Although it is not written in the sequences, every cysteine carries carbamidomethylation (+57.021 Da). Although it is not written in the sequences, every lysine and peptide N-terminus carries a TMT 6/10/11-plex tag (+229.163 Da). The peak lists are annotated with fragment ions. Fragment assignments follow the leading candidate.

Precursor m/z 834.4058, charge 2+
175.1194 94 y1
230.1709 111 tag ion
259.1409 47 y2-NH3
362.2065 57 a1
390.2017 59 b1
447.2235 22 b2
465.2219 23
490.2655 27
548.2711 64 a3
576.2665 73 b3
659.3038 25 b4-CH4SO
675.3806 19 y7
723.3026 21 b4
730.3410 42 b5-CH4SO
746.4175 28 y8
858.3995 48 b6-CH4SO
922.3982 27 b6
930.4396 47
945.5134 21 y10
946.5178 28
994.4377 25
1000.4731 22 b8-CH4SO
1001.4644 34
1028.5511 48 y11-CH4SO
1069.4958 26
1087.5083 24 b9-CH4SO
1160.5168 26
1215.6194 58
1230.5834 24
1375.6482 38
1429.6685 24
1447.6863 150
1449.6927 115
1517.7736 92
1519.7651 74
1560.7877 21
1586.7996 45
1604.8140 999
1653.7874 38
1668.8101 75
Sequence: CGEM[Oxidation]AQAASAAVTR
How sure: 0.99
Other contenders: n/a
Modified residues: oxidation on M4
Precursor mass error: +0.0 ppm
Share of listed intensity explained: 30%
Bond coverage: 7 of 13
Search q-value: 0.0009
Protein's organism: Homo sapiens
Residues whose order the peaks leave open: A5-Q6, A8-T13

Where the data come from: Sample source (organism): Homo sapiens. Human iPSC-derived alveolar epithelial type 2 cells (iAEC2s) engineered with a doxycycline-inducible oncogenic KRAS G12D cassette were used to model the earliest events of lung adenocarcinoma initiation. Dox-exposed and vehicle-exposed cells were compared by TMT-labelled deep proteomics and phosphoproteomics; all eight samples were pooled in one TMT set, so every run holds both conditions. Conditions of this sample: strain: iPSC line with NKX2-1 GFP and SFTPC tdTomato reporters; material: iPSC-derived alveolar epithelial type 2 cells; genotype: doxycycline-inducible KRAS G12D in AAVS1; extract: whole proteome; tmt mix: doxycycline vs vehicle. Protease: trypsin. The instrument in this experiment was Q Exactive HF-X. The software merged each recognised isotope cluster into one peak at charge 1.